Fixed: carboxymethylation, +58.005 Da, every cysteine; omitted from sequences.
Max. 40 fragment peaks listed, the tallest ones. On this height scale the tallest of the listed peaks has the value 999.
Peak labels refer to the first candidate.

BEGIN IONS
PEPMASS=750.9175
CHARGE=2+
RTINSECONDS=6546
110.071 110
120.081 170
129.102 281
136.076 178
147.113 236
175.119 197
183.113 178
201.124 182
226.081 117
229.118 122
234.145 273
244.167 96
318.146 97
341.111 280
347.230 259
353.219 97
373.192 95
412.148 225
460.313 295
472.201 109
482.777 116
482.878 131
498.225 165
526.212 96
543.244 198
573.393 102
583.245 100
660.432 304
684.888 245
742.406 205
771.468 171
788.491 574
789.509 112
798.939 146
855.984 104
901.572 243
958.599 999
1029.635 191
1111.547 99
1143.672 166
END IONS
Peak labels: 958.599 -> y9; 788.491 -> y7; 660.432 -> y6; 460.313 -> y4; 129.102 -> y1-H2O; 234.145 -> y2; 347.230 -> y3; 901.572 -> y8; 147.113 -> y1; 742.406 -> precursor-NH3^2; 543.244 -> b5; 1029.635 -> y10; 201.124 -> a2; 771.468 -> y7-NH3; 1143.672 -> y11; 229.118 -> b2; 472.201 -> b4; 573.393 -> y5; 583.245 -> b6-NH3; 526.212 -> b5-NH3
Leading candidate: (+27.99)-LSENAGIQSLLLSK
Match confidence: weak
Could also be: LS(+27.99)ENAGIQSLLLSK, very weak
These differ only in where the modification sits.
Neutral mass: 1499.820 Da

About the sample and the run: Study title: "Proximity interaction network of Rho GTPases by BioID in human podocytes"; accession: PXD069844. The origin of the sample is Homo sapiens. Recorded for this sample: material: immortalized podocytes, streptavidin pulldown; treatment: BioID bait Rac1; genotype: nucleotide-free mutant. The peptides come from proteins digested with trypsin. The experiment used Orbitrap Fusion as its mass spectrometer.